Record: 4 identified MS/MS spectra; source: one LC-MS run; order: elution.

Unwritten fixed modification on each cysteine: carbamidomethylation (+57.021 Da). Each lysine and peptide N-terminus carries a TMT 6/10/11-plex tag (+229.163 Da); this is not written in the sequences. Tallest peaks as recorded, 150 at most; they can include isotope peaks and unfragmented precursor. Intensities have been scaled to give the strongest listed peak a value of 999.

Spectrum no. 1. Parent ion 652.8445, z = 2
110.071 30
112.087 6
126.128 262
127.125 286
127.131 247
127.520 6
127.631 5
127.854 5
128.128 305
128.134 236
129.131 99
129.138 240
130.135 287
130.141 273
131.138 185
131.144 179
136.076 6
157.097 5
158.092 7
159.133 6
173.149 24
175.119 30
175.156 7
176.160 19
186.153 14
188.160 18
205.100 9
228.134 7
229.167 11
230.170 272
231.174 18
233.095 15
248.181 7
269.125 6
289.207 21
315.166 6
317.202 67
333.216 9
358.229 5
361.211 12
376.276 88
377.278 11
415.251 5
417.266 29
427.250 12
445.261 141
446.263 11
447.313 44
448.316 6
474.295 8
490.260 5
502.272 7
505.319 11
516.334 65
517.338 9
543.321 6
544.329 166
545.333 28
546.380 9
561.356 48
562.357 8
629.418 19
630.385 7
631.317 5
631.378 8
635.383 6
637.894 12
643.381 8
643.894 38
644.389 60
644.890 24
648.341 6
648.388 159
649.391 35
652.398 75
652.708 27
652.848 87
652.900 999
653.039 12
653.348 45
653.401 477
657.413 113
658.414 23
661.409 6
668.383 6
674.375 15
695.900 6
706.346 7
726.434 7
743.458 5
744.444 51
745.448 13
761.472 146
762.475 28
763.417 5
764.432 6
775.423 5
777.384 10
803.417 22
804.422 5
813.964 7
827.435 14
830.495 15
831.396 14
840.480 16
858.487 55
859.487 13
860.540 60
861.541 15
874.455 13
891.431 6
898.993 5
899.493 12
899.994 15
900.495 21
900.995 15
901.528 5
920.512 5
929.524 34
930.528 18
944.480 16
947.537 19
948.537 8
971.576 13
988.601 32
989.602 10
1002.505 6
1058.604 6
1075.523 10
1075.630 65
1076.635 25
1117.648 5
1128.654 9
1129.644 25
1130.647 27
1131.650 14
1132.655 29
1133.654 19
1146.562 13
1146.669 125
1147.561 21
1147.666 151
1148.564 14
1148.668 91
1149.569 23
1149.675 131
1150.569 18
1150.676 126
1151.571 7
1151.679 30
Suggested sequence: MIAEEAQQR, very likely
Modified residues: only the fixed ones
Formula: C51[13C]4H94N15[15N]O18S
Theoretical neutral mass: 1303.6757 Da
Order not fixed by the main ion series: A3-E4
Peaks accounted for: 128.128: reporter ion, 130.135: reporter ion, 127.125: reporter ion, 130.141: reporter ion, 230.170: tag ion, 126.128: reporter ion, 127.131: reporter ion, 129.138: reporter ion, 128.134: reporter ion, 131.138: reporter ion, 131.144: reporter ion, 129.131: reporter ion, 652.848: precursor++, 653.348: precursor++ isotope, 175.119: y1, 803.417: b5, 231.174: tag ion isotope, 944.480: y8, 674.375: b4, 831.396: y7, 874.455: b6, 361.211: b1, 333.216: a1, 474.295: b2, 158.092: y1-NH3, 502.272: y4, 1002.505: b7, 112.087: Imm-R-NH3, 631.317: y5, 804.422: b5 isotope, 775.423: a5
Likely also present: SQVISNAK/2 at m/z 652.90, with 376.276: y1, 445.261: b2, 447.313: y2, 544.329: b3, 561.356: y3, 648.388: y4, 657.413: b4, 744.444: b5, 761.472: y5, 858.487: b6, 860.540: y6, 929.524: b7, 988.601: y7

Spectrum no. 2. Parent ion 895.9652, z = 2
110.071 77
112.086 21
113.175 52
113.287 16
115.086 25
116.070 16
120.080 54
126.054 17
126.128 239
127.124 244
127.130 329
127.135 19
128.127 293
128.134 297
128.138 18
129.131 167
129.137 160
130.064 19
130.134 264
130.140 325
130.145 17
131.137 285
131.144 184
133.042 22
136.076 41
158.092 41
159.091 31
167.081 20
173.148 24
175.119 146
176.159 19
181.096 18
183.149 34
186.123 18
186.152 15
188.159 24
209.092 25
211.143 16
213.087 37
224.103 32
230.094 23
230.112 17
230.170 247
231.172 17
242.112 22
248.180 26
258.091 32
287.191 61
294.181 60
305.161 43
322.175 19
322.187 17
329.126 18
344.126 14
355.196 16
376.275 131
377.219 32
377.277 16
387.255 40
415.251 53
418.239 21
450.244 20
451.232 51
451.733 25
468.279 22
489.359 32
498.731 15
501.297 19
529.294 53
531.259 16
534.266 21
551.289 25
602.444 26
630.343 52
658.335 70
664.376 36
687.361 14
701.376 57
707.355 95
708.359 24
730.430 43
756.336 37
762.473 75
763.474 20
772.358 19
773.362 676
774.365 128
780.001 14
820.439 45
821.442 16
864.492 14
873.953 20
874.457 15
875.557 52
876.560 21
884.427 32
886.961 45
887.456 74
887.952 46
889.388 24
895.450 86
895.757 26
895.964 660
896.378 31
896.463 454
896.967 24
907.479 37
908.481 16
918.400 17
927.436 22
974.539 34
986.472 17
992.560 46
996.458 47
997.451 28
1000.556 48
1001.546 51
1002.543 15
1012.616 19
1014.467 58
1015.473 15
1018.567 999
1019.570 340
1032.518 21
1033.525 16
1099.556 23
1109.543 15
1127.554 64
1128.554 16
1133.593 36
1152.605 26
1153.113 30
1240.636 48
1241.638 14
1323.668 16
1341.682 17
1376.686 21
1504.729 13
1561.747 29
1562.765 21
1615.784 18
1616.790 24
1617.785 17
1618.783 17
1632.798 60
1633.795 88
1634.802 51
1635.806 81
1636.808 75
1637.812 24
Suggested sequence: GQNEDPGSLLTQFR, near certain
Modified residues: only the fixed ones
Formula: C74[13C]4H124N21[15N]O26
Theoretical neutral mass: 1789.9162 Da
Order not fixed by the main ion series: P6-G7
Peaks accounted for: 1018.567: y9, 773.362: b5, 895.964: precursor++, 896.463: precursor++ isotope, 1019.570: y9 isotope, 127.130: reporter ion, 130.140: reporter ion, 128.134: reporter ion, 128.127: reporter ion, 131.137: reporter ion, 130.134: reporter ion, 230.170: tag ion, 127.124: reporter ion, 126.128: reporter ion, 131.144: reporter ion, 129.131: reporter ion, 129.137: reporter ion, 175.119: y1, 774.365: b5 isotope, 887.456: precursor-NH3++, 658.335: b4, 1127.554: b9, 287.191: b1, 1014.467: b8, 120.080: Imm-F, 415.251: b2, 529.294: b3, 630.343: a4, 1001.546: y9-NH3, 1000.556: y9-H2O, 1240.636: b10, 996.458: b8-H2O, 887.952: precursor-NH3++ isotope, 886.961: precursor-H2O++, 305.161: y2-NH3, 158.092: y1-NH3, 387.255: a2, 756.336: b5-NH3, 213.087: int. DP, 664.376: y5, 1133.593: y10, 224.103: int. PGS-H2O, 551.289: y4, 896.967: precursor++ 2nd isotope, 1099.556: a9, 468.279: int. PGSLL, 927.436: b7, 242.112: int. PGS, 1376.686: y12, 534.266: y4-NH3, 112.086: Imm-R-NH3, 450.244: y3, 501.297: a3, 127.135: reporter ion, 128.138: reporter ion, 231.172: tag ion isotope, 130.145: reporter ion, 1341.682: b11, 322.187: y2, 230.112: int. TQ, 986.472: a8, 355.196: int. PGSL, 1323.668: b11-H2O, 1128.554: b9 isotope, 1002.543: y9-NH3 isotope, 1109.543: b9-H2O, 1015.473: b8 isotope, 864.492: y7, 1241.638: b10 isotope, 1504.729: y13

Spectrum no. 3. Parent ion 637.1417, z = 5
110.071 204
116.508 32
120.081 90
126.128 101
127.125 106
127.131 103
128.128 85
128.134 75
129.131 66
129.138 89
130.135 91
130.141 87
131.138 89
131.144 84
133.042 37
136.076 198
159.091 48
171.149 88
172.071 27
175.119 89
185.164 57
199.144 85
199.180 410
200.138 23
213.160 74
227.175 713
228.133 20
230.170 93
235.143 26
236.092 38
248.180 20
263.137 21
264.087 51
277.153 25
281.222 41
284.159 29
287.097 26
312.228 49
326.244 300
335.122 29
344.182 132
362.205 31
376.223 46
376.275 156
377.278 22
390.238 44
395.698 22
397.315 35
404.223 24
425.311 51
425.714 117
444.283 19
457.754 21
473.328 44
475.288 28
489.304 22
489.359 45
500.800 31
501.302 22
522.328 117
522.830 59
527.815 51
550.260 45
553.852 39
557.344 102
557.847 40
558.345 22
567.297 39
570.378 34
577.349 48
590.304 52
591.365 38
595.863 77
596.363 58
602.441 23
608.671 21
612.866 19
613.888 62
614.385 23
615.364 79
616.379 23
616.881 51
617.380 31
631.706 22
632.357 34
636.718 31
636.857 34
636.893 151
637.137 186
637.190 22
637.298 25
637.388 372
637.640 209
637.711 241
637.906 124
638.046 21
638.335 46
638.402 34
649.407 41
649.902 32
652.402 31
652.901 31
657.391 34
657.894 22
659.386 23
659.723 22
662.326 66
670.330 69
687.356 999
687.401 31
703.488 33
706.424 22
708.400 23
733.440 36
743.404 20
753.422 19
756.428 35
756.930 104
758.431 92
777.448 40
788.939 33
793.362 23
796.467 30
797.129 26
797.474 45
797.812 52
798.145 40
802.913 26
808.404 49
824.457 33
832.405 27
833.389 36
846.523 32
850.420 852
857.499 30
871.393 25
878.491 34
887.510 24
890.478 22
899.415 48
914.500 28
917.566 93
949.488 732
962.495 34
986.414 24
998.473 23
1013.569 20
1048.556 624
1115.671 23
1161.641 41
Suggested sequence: SSYATCVLVSEENTNAIIIEPEKR, very likely
Modified residues: only the fixed ones
Formula: C132[13C]8H231N33[15N]2O46S
Theoretical neutral mass: 3180.6742 Da
Order not fixed by the main ion series: S1-Y3, A4-C6, L8-E11, E12-T14, E20-K23
Peaks accounted for: 136.076: Imm-Y, 637.137: precursor^5, 127.125: reporter ion, 127.131: reporter ion, 557.344: y7++, 126.128: reporter ion, 230.170: tag ion, 130.135: reporter ion, 129.138: reporter ion, 131.138: reporter ion, 175.119: y1, 130.141: reporter ion, 128.128: reporter ion, 131.144: reporter ion, 128.134: reporter ion, 129.131: reporter ion, 613.888: y8++, 899.415: b6, 649.407: y9++, 557.847: y7++ isotope, 567.297: b3, 133.042: Imm-C(cam), 878.491: y13++, 500.800: y6++, 887.510: y5, 998.473: b7, 614.385: y8++ isotope, 558.345: y7++ 2nd isotope, 501.302: y6++ isotope, 706.424: y10++

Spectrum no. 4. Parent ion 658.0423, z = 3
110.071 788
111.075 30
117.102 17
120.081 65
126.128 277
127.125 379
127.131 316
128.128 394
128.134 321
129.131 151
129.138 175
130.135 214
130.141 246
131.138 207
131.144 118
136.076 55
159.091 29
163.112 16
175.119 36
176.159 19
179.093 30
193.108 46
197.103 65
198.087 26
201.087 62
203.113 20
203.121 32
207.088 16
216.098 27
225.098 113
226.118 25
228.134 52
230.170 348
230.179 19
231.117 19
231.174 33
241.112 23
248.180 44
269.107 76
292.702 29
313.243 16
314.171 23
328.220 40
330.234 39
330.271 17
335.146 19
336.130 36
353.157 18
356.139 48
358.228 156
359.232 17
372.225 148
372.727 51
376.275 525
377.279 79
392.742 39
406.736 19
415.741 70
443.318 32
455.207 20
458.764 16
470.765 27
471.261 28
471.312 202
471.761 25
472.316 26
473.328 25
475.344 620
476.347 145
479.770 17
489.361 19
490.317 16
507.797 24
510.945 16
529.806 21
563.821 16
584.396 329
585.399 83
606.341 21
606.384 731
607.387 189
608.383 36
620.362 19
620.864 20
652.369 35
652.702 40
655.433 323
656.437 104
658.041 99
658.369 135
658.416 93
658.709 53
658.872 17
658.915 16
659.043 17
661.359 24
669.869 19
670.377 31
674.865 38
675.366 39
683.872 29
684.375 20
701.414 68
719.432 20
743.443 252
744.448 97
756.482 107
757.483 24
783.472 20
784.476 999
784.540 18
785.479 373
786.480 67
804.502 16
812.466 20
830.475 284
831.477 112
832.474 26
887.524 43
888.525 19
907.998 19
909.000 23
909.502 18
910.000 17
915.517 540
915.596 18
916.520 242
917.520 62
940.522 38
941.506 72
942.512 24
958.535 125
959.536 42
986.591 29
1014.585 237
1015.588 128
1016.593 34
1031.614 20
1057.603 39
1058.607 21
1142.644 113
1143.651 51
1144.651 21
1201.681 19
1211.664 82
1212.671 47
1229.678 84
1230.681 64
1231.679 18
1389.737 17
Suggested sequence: QLLAEMVQSHMVK, near certain
Modified residues: only the fixed ones
Formula: C81[13C]8H152N20[15N]2O23S2
Theoretical neutral mass: 1971.1051 Da
Order not fixed by the main ion series: none
Peaks accounted for: 784.476: b5, 110.071: Imm-H, 606.384: y3, 475.344: y2, 915.517: b6, 376.275: y1, 128.128: reporter ion, 127.125: reporter ion, 785.479: b5 isotope, 230.170: tag ion, 584.396: b3, 655.433: b4, 128.134: reporter ion, 127.131: reporter ion, 830.475: y5, 126.128: reporter ion, 743.443: y4, 130.141: reporter ion, 916.520: b6 isotope, 1014.585: b7, 130.135: reporter ion, 131.138: reporter ion, 471.312: b2, 607.387: y3 isotope, 129.138: reporter ion, 358.228: b1, 129.131: reporter ion, 372.225: y4++, 476.347: y2 isotope, 1015.588: b7 isotope, 958.535: y6, 131.144: reporter ion, 1142.644: b8, 225.098: int. SH, 831.477: y5 isotope, 756.482: a5, 656.437: b4 isotope, 658.041: precursor+++, 744.448: y4 isotope, 1229.678: b9, 585.399: b3 isotope, 1211.664: b9-H2O, 377.279: y1 isotope, 269.107: int. HM, 941.506: y6-NH3, 415.741: y5++, 786.480: b5 2nd isotope, 197.103: int. SH-CO, 1230.681: b9 isotope, 917.520: b6 2nd isotope, 201.087: int. AE, 228.134: int. VQ, 1143.651: b8 isotope, 372.727: y4++ isotope, 356.139: int. SHM, 1212.671: b9-H2O isotope, 887.524: a6, 959.536: y6 isotope, 652.702: precursor-NH3+++ isotope, 675.366: b10-H2O++ isotope, 1057.603: y7, 330.234: a1, 674.865: b10-H2O++, 940.522: y6-H2O, 652.369: precursor-NH3+++, 1016.593: b7 2nd isotope, 231.174: tag ion isotope, 203.121: int. MV-CO, 443.318: a2, 111.075: Imm-H isotope, 683.872: b10++, 986.591: a7, 471.261: y6-NH3++, 216.098: int. QS, 470.765: y6-H2O++, 198.087: int. QS-H2O, 832.474: y5 2nd isotope, 472.316: b2 isotope, 471.761: y6-NH3++ isotope, 942.512: y6-NH3 isotope, 757.483: a5 isotope, 314.171: int. LAE, 241.112: int. HM-CO, 1058.607: y7 isotope, 1144.651: b8 2nd isotope, 684.375: b10++ isotope, 812.466: y5-H2O, 455.207: int. SHMV, 335.146: int. QSH-H2O, 406.736: y5-H2O++, 231.117: int. MV, 888.525: a6 isotope, 1201.681: a9, 1231.679: b9 2nd isotope, 353.157: int. QSH, 359.232: b1 isotope, 479.770: y6++, 207.088: int. SH-H2O

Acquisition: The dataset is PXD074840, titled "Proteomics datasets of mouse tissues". Source organism: Mus musculus. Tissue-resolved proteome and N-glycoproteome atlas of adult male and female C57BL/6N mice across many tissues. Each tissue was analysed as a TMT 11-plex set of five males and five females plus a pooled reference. Experimental condition: strain: C57BL/6N; sex: male and female mixed in TMT set. Digested with trypsin. Mass spectrometer: Orbitrap Exploris 240. Fragmentation method: HCD.